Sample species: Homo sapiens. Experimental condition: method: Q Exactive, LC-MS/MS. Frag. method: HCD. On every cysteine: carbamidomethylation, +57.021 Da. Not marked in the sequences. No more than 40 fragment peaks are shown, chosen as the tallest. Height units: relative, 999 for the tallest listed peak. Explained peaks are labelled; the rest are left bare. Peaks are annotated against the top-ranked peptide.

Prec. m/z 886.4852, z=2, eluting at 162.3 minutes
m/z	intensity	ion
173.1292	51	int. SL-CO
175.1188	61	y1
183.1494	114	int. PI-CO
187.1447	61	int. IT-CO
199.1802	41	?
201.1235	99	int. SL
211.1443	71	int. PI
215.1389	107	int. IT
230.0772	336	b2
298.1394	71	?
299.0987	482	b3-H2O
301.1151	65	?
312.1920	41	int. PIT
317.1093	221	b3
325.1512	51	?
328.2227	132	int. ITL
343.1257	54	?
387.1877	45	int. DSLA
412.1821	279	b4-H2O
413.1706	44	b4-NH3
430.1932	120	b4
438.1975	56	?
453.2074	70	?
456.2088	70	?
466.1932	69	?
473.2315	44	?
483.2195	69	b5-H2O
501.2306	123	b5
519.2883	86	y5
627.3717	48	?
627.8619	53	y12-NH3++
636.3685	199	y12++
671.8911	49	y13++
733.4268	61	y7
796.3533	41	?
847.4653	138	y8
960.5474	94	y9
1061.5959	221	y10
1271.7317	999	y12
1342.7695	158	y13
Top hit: NDSLAPITLNTITAATR
Confidence in the match: secure, 99%
Mods: none
Theoretical neutral mass: 1770.9476 Da
Protein: Electron transfer flavoprotein subunit alpha, mitochondrial (ETFA, P13804)
Position in protein: 30-46
Taxon: Homo sapiens
Precursor neutral mass: 1770.956 Da
Residues the ladder does not order: N1-D2, P6-I7, T11-I12, T13-T16